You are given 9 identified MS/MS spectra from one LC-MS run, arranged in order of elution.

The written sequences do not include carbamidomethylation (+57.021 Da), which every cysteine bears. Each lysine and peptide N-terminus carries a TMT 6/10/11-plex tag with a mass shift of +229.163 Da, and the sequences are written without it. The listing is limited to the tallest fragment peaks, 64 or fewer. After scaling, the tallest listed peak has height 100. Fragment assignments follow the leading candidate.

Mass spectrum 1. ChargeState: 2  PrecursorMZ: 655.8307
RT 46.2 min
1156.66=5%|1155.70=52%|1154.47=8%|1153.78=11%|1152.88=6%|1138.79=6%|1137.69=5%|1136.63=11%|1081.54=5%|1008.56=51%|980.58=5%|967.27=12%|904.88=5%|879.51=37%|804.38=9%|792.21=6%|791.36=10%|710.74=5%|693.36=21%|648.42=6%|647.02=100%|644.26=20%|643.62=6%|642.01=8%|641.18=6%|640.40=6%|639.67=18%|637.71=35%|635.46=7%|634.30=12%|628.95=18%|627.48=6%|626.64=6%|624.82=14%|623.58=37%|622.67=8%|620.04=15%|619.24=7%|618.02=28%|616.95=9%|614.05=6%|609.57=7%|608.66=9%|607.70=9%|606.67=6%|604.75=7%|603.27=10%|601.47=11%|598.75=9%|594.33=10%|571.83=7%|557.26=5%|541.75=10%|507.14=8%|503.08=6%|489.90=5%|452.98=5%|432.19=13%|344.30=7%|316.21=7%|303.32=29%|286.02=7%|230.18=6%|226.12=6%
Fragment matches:
mz,ion
303.32,y2 +QR
432.19,y3 +E
804.38,y7
967.27,y8 +Y
344.30,b1 +N
507.14,b2 +Y
594.33,b3 +S
693.36,b4 +V
879.51,b6 +GE
1008.56,b7 +E
1136.63,b8 +Q
316.21,a1
980.58,a7
647.02,precursor-H2O^2+
1137.69,b8 iso1
Sequence: NYSVGEEQR
Confidence in the match: 99%
Formula: C52[13C]4H88N15[15N]O20
Calculated monoisotopic mass: 1309.6465 Da
Backbone bonds with an ion: 7 of 8
Order taken from the database: G5-E6

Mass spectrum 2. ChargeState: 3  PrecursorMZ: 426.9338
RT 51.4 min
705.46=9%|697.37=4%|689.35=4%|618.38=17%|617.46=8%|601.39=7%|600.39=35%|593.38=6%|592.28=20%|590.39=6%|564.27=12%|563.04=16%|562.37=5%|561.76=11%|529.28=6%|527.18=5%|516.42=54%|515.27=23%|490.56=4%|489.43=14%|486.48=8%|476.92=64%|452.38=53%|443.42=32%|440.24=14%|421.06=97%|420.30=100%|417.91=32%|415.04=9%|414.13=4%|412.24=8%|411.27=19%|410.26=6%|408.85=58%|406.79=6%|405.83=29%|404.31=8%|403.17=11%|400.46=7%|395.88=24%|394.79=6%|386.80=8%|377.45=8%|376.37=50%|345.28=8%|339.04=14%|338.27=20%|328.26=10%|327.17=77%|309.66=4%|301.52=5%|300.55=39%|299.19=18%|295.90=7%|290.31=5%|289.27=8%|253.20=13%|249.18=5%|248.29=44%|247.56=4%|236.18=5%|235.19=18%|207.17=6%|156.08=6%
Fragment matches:
mz,ion
376.37,y1 +K
489.43,y2 +L
394.79,y5^2+ +VVT
395.88,b5^2+
562.37,a3
345.28,y4^2+ or b4^2+
377.45,y1 iso1
490.56,y2 iso1
Sequence: M[+15.9949]NVVTLK
Confidence in the match: 90%
Formula: C51[13C]8H105N11[15N]2O15S
Calculated monoisotopic mass: 1277.7783 Da
Backbone bonds with an ion: 3 of 6
Order taken from the database: M1-N2, V3-T5

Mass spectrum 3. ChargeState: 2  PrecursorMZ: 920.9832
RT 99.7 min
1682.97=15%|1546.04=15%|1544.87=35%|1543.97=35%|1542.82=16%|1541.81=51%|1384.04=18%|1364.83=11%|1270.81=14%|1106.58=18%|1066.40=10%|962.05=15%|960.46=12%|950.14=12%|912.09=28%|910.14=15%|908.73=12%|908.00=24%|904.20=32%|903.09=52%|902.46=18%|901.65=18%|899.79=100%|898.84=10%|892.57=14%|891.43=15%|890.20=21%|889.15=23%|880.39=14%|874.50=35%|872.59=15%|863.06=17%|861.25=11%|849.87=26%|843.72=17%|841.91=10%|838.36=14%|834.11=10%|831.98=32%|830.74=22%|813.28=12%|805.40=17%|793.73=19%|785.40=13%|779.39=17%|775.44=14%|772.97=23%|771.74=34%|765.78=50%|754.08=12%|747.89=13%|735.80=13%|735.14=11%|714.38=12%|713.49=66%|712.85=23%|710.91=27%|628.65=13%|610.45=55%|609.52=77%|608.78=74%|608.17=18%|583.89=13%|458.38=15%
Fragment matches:
mz,ion
1066.40,y7
1270.81,y9 +GF
458.38,b2 +EV
775.44,b5 +LGF
1106.58,b8 +SED
1364.83,b10 +EE
912.09,precursor-H2O^2+
Sequence: EVLGFSEDEETK
Confidence in the match: 90%
Formula: C75[13C]8H131N15[15N]2O29
Calculated monoisotopic mass: 1839.9508 Da
Backbone bonds with an ion: 5 of 11
Order taken from the database: E1-V2, G4-F5, S6-D8, T11-K12

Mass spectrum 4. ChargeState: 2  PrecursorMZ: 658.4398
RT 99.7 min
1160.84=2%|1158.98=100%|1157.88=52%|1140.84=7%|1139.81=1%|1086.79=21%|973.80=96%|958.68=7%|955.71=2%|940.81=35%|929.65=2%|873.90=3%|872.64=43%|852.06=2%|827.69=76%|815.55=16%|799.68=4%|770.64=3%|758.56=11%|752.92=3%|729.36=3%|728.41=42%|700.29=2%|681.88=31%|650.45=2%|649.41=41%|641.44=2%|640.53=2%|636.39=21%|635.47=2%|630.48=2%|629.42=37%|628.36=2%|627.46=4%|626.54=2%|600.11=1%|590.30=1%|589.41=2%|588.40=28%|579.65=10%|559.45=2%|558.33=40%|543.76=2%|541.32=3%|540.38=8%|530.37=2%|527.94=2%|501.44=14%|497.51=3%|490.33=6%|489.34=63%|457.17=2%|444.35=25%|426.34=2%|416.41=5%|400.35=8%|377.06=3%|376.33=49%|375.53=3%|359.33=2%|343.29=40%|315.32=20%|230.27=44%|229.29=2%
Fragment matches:
mz,ion
376.33,y1 +K
489.34,y2 +L
588.40,y3 +V
758.56,y5 +VA
815.55,y6 +G
872.64,y7 +G
973.80,y8 +T
343.29,b1 +L
444.35,b2 +T
501.44,b3 +G
558.33,b4 +G
728.41,b6 +VA
827.69,b7 +V
940.81,b8 +L
955.71,y8-H2O
540.38,b4-H2O
315.32,a1
416.41,a2
530.37,a4
799.68,a7
649.41,precursor-H2O^2+
490.33,y2 iso1
541.32,b4-H2O iso1
559.45,b4 iso1
589.41,y3 iso1
729.36,b6 iso1
Sequence: LTGGVAVLK
Confidence in the match: 99%
Formula: C55[13C]8H112N12[15N]2O15
Calculated monoisotopic mass: 1314.8641 Da
Backbone bonds with an ion: 7 of 8
Order taken from the database: V5-A6

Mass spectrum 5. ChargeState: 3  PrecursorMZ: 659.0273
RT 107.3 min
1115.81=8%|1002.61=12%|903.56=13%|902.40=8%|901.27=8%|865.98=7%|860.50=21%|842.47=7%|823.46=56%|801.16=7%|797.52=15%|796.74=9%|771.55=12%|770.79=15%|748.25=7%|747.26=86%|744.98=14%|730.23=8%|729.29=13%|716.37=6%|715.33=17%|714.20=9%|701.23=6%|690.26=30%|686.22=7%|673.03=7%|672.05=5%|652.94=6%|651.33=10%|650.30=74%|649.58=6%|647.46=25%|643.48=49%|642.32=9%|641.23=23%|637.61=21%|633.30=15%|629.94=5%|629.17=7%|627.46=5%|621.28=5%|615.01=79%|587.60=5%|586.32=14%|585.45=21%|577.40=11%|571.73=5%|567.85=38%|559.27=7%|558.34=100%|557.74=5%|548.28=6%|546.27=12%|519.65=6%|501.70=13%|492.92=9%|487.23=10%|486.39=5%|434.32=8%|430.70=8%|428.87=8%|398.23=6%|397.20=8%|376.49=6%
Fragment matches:
mz,ion
546.27,y4
633.30,y5 +S
690.26,y6 +G
747.26,y7 +G
860.50,y8 +L
430.70,y8^2+
487.23,y9^2+ +I
585.45,b3 +ELL
1002.61,b7
1115.81,b8 +I
558.34,b8^2+
615.01,b9^2+ +L
643.48,b10^2+ +G
672.05,b11^2+ +G
715.33,b12^2+ +S
729.29,y7-H2O
730.23,y7-H2O iso1
748.25,y7 iso1
Sequence: ELLTSTQILGGSDQQR
Confidence in the match: 99%
Formula: C80[13C]4H144N23[15N]O30
Calculated monoisotopic mass: 1974.0585 Da
Backbone bonds with an ion: 7 of 15
Order taken from the database: E1-L3, T4-Q7, D13-R16

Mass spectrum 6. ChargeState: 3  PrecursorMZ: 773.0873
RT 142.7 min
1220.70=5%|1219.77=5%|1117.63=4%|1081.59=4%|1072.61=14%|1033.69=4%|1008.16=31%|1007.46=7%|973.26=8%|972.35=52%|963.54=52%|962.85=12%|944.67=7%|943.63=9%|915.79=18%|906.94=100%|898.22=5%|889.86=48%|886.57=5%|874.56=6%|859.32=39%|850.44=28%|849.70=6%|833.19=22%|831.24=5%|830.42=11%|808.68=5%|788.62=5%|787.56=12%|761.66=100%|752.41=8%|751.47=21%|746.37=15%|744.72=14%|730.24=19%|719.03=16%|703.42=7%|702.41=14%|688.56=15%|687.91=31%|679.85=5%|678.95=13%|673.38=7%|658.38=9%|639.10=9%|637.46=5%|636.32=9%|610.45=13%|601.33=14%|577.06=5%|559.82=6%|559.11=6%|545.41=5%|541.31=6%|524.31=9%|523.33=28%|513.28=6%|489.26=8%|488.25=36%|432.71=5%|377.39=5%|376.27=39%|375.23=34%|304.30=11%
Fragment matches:
mz,ion
304.30,y2 +ER
375.23,y3 +A
488.25,y4 +L
601.33,y5 +L
702.41,y6 +T
830.42,y7 +Q
1072.61,y9 +EL
545.41,b3 +TTL
658.38,b4 +L
787.56,b5 +E
874.56,b6 +S
1117.63,b8 +NE
687.91,b10^2+ +QE
744.72,b11^2+ +L
859.32,b13^2+ +QT
915.79,b14^2+ +L
972.35,b15^2+ +L
1007.46,b16^2+ +A
678.95,b10-H2O^2+
943.63,y8 or y16^2+
489.26,y4 iso1
703.42,y6 iso1
788.62,b5 iso1
831.24,y7 iso1
Sequence: TTLLESNEQELQTLLAER
Confidence in the match: 90%
Formula: C96[13C]4H170N25[15N]O36
Calculated monoisotopic mass: 2316.2376 Da
Backbone bonds with an ion: 13 of 17
Order taken from the database: T1-L3, N7-E8, E17-R18

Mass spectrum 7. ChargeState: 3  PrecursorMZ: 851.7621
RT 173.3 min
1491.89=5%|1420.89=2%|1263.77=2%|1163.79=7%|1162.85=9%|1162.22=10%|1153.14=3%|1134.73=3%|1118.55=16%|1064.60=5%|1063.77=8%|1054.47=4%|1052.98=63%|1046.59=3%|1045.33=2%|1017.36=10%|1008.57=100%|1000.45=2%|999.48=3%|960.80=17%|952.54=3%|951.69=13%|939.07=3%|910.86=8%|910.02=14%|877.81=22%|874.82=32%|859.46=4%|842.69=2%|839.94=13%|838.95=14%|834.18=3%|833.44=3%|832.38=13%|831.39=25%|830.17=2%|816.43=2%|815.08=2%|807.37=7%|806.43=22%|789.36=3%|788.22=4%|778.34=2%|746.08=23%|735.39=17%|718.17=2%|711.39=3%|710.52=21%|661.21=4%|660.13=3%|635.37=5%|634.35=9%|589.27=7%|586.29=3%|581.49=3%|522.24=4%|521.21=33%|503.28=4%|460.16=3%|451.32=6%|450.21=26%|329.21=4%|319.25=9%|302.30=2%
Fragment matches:
mz,ion
319.25,y3 +SGR
450.21,y4 +M
521.21,y5 +A
634.35,y6 +I
735.39,y7 +T
806.43,y8 +A
1063.77,y10 +WA
1263.77,y12 +EA
831.39,b5
999.48,b7 +PA
1162.85,b8 +Y
710.52,b10^2+ +QE
746.08,b11^2+ +A
838.95,b12^2+ +W
874.82,b13^2+ +A
960.80,b15^2+ +AT
1017.36,b16^2+ +I
1052.98,b17^2+ +A
1118.55,b18^2+ +M
503.28,y5-H2O
859.46,y9-H2O
951.69,b15-H2O^2+
451.32,y4 iso1
522.24,y5 iso1
807.37,y8 iso1
832.38,b5 iso1
1000.45,b7 iso1
1064.60,y10 iso1
1163.79,b8 iso1
Sequence: LDEMLPAYQEAWAATIAMSGR
Confidence in the match: 99%
Formula: C110[13C]4H178N27[15N]O34S2
Calculated monoisotopic mass: 2552.2606 Da
Backbone bonds with an ion: 13 of 20
Order taken from the database: L1-L5, P6-A7, S19-R21

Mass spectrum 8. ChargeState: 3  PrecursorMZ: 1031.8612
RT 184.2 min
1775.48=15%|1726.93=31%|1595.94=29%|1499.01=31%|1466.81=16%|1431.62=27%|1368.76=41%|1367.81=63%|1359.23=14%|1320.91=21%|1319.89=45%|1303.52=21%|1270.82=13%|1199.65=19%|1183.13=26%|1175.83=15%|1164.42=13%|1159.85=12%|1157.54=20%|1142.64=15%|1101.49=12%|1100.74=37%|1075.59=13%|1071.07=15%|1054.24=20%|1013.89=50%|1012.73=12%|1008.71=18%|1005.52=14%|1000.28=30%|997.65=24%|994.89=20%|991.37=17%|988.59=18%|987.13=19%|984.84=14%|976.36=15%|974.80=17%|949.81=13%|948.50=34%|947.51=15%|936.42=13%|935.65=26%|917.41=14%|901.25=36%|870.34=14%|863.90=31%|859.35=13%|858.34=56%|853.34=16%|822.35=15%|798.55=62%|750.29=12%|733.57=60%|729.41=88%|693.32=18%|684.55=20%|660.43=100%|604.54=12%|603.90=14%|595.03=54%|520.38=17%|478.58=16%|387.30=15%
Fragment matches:
mz,ion
729.41,y7
858.34,y8 +E
1100.74,y10 +LE
1199.65,y11 +V
1270.82,y12 +A
1367.81,y13 +P
684.55,y13^2+
1499.01,y14 +M
750.29,y14^2+
974.80,b8
1075.59,b9 +T
1319.89,b11 +ML
660.43,b11^2+
1466.81,b12 +F
1595.94,b13 +E
798.55,b13^2+
1726.93,b14 +M
863.90,b14^2+
997.65,b17^2+ +PAV
1054.24,b18^2+ +L
1183.13,b20^2+ +EE
1431.62,b25^2+
935.65,y17-H2O^2+
988.59,b17-H2O^2+
859.35,y8 iso1
1320.91,b11 iso1
1368.76,y13 iso1
Sequence: LSADSATVTMLFEMPAVLEEPESAIGR
Confidence in the match: 90%
Formula: C132[13C]4H222N31[15N]O45S2
Calculated monoisotopic mass: 3092.5613 Da
Backbone bonds with an ion: 13 of 26
Order taken from the database: L1-V8, M10-L11, P21-I25, G26-R27

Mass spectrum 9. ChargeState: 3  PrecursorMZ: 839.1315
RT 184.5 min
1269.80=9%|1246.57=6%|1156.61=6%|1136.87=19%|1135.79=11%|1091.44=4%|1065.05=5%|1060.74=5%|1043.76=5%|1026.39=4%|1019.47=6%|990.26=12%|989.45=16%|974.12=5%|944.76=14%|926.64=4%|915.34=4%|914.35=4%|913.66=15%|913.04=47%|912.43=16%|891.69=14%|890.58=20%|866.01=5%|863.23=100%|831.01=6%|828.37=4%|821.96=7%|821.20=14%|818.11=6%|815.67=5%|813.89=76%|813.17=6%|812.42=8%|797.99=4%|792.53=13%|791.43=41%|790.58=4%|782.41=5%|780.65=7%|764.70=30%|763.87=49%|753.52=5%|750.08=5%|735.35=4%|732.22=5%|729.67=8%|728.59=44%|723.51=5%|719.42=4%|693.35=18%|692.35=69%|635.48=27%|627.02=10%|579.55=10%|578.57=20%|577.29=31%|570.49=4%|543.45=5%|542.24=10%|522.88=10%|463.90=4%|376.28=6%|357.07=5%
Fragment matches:
mz,ion
577.29,y5
692.35,y6 +D
791.43,y7 +V
890.58,y8 +V
989.45,y9 +V
1060.74,y10 +A
1246.57,y11 +W
1043.76,b8
1156.61,b9 +L
1269.80,b10 +L
635.48,b10^2+
728.59,b11^2+ +W
763.87,b12^2+ +A
813.89,b13^2+ +V
863.23,b14^2+ +V
913.04,b15^2+ +V
376.28,y3-NH3
926.64,b7-H2O
944.76,y17^2+ or b7
693.35,y6 iso1
792.53,y7 iso1
891.69,y8 iso1
990.26,y9 iso1
Sequence: VLADTSQVLLWAVVVDPSSMR
Confidence in the match: 99%
Formula: C110[13C]4H188N27[15N]O33S
Calculated monoisotopic mass: 2514.3719 Da
Backbone bonds with an ion: 9 of 20
Order taken from the database: V1-V8, P17-R21

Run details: Source organism: Paratrimastix pyriformis. Sample details: material: cells; tmt channels: differential centrifugation subcellular fractions (LOPIT). enzyme=trypsin. Fragmentation was carried out by CID, with Orbitrap Fusion as the instrument. Fragment m/z values are accurate only to about 0.5.